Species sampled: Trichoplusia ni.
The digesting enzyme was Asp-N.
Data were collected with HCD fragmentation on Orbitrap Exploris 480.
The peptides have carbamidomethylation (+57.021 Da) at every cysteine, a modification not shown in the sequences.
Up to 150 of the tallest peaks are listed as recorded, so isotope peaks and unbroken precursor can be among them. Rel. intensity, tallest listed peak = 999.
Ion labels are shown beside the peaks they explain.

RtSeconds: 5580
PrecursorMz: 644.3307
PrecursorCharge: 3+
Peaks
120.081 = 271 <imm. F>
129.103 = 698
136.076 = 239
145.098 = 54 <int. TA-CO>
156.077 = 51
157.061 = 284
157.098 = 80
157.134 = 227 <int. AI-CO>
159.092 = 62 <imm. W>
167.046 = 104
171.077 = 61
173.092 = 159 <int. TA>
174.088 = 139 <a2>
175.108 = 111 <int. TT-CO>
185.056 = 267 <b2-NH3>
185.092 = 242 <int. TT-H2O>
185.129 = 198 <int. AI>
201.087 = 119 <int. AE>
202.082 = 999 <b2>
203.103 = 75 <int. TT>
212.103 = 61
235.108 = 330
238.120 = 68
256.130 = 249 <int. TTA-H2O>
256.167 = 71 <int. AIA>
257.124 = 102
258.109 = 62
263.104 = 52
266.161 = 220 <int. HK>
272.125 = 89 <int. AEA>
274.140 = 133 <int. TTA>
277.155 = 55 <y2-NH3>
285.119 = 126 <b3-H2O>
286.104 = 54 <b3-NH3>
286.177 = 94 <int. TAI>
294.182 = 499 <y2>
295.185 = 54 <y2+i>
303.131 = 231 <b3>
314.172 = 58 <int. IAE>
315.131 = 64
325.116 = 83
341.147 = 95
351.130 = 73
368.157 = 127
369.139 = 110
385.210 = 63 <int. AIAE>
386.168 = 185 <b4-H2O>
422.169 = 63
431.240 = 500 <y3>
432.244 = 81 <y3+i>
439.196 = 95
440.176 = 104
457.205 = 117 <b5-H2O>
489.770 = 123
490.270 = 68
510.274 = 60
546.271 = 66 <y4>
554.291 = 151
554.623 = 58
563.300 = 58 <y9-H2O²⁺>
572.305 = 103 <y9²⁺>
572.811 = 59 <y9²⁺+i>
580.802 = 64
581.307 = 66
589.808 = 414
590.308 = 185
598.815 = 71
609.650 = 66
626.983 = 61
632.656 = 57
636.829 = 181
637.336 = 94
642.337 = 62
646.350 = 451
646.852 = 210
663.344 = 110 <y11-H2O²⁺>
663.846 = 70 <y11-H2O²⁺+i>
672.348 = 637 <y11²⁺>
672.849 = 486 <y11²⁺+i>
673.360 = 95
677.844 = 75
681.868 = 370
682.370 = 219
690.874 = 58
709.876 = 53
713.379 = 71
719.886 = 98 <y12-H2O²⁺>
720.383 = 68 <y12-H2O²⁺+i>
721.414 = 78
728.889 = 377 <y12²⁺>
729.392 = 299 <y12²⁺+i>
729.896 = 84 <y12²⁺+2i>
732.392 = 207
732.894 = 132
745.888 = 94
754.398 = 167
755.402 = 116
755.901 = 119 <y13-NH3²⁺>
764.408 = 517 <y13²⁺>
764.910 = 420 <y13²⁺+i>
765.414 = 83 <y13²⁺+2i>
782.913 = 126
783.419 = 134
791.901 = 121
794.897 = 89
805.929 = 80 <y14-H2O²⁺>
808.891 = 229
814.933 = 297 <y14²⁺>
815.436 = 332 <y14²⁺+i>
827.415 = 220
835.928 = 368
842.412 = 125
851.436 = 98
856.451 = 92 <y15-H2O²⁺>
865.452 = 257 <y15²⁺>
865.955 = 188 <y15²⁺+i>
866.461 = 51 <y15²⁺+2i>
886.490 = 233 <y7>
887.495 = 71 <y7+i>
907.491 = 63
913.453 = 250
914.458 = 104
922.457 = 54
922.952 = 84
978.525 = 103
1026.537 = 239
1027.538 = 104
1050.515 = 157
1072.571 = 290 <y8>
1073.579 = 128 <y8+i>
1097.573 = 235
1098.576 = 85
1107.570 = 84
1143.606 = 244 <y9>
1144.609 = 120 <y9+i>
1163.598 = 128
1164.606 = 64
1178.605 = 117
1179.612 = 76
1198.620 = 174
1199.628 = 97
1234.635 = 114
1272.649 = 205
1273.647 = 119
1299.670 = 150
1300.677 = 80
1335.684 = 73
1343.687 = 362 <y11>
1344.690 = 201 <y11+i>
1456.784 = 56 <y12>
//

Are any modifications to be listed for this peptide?
None to report.

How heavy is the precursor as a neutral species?
With 1.00728 as the proton mass, (m/z − 1.00728) × 3 = 1929.970 Da.

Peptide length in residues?
Number of residues: 17.

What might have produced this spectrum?
SNTTAIAEAWARLDHKF, probability 0.99

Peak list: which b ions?
b2 and b3.